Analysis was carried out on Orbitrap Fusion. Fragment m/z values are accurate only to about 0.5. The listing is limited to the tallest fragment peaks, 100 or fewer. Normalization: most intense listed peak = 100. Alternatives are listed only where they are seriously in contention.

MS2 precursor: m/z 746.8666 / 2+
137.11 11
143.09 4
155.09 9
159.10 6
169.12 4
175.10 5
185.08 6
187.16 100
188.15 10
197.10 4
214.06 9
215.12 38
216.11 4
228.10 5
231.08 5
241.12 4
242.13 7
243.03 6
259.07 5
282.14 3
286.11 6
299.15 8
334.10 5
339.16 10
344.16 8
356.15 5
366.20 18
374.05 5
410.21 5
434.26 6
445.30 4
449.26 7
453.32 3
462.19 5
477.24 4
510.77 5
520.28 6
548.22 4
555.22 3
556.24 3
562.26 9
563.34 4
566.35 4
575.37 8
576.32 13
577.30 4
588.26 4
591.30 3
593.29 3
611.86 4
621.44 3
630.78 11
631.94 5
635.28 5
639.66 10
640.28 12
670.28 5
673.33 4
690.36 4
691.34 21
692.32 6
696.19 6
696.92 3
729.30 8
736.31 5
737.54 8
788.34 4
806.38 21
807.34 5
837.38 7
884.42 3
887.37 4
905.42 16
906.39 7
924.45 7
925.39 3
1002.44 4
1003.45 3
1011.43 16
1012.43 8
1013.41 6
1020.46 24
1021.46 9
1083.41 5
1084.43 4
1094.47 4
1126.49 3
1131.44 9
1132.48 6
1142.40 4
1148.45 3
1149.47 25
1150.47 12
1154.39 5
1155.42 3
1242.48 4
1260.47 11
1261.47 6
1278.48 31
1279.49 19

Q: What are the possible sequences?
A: TLEEDVDDR[Label:13C(6)15N(4)]APSK[Label:13C(6)15N(2)] (99%)

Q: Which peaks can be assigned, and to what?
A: y1-H2O at 137.11, y1 at 155.09, a2 at 187.16, b2-H2O at 197.10, b2 at 215.12, y2 at 242.13, y3 at 339.16, b3 at 344.16, y4 at 410.21, y10++ at 575.37, y5 at 576.32, y5 isotope at 577.30, b5 at 588.26, y11-H2O++ at 630.78, y11++ at 640.28, y6-H2O at 673.33, y6 at 691.34, y6 isotope at 692.32, y7-H2O at 788.34, y7 at 806.38, y7 isotope at 807.34, y8-H2O at 887.37, y8 at 905.42, y8 isotope at 906.39, y9-H2O at 1002.44, y9 at 1020.46, y9 isotope at 1021.46, b9 at 1083.41, b9 isotope at 1084.43, a10 at 1126.49, y10-H2O at 1131.44, y10 at 1149.47, y10 isotope at 1150.47, b10 at 1154.39, b10 isotope at 1155.42, y11-H2O at 1260.47, y11 at 1278.48, y11 isotope at 1279.49